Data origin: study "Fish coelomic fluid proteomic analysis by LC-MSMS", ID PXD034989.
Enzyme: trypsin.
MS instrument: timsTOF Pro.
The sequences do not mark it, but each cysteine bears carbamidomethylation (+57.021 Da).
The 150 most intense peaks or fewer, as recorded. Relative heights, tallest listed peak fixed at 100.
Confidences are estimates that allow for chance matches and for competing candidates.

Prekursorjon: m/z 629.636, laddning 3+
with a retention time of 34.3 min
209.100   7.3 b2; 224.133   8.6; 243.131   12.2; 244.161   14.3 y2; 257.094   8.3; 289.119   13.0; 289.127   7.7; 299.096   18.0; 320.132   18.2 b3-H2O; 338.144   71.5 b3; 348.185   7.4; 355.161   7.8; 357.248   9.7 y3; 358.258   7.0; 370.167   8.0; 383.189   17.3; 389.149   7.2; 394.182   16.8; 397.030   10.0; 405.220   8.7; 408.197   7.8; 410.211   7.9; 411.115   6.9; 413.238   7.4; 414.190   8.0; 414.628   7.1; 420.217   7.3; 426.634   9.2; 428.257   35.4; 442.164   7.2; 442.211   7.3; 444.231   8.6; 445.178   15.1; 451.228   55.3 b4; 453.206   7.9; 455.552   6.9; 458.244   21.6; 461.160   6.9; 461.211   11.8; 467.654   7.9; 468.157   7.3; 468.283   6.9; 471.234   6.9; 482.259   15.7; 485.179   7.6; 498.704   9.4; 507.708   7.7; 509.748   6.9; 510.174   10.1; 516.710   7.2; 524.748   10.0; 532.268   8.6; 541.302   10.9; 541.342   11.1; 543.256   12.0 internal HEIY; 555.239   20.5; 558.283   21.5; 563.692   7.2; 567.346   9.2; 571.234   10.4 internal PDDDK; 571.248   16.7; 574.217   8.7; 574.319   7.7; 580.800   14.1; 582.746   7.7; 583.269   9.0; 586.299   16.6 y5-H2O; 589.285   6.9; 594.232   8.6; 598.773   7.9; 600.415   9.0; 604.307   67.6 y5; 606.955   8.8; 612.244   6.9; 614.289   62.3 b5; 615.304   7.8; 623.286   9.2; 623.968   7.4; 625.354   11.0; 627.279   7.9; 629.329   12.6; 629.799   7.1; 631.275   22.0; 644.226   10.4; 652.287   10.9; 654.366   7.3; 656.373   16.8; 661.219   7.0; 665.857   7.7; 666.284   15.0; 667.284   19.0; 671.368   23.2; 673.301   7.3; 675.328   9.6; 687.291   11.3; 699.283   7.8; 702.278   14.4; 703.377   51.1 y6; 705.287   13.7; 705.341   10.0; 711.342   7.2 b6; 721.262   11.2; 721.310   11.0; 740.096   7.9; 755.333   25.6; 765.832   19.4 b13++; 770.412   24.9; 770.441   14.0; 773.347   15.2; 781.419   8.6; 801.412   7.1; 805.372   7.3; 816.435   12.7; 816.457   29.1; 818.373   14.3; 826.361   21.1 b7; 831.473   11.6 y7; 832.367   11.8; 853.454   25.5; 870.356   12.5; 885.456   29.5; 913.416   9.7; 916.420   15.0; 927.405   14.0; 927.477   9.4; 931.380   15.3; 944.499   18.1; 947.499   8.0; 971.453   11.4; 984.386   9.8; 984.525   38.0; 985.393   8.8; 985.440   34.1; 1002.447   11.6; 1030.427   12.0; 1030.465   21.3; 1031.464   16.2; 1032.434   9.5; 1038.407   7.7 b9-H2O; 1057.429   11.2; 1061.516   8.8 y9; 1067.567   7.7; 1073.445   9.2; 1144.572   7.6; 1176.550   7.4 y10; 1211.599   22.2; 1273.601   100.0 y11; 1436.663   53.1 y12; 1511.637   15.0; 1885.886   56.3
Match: AHEIYPDDDKVCSLPK (prob. 0.98)
PTMs: only the fixed ones | Formula: C82H127N21O28S | Bonds covered: 11 of 15 | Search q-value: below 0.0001 | Precursor neutral mass: 1885.886 Da